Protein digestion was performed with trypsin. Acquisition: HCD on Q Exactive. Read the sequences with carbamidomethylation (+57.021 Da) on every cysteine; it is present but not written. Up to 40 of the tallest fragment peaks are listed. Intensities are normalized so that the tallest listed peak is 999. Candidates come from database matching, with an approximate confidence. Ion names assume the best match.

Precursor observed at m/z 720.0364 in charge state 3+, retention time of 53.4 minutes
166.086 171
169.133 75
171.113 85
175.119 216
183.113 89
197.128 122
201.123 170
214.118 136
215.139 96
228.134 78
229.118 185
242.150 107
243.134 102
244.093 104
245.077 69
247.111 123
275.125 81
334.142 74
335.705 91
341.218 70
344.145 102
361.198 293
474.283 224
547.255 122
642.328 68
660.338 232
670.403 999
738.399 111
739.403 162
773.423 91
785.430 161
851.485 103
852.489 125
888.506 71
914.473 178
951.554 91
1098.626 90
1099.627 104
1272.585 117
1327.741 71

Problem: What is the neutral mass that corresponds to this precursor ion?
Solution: 2157.087 Da; that is (m/z − 1.00728) times 3.

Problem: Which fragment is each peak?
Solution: int PV-CO 169.133 | y1 175.119 | b2-CH4SO 183.113 | int PV 197.128 | int LD-CO 201.123 | int VN 214.118 | int NL 228.134 | int LD 229.118 | int NE 244.093 | int ED 245.077 | b2 247.111 | b3 334.142 | y5++ 335.705 | int NLL 341.218 | y2 361.198 | y3 474.283 | b5 547.255 | b6-H2O 642.328 | b6 660.338 | y5 670.403 | b7 773.423 | y6 785.430 | y7 914.473 | y10 1272.585

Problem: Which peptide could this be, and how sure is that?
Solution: VM(+15.99)SVNLLLDNEEDPVIWR 99%

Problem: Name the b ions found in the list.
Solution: b2, b3, b5, b6 and b7.

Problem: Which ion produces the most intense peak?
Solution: The annotation at m/z 670.403 is y5, which stands for the last 5 residues (PVIWR), charge 1+.

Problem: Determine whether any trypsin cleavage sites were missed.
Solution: Zero.

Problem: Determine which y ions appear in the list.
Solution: y1, y2, y3, y5, y6, y7 and y10.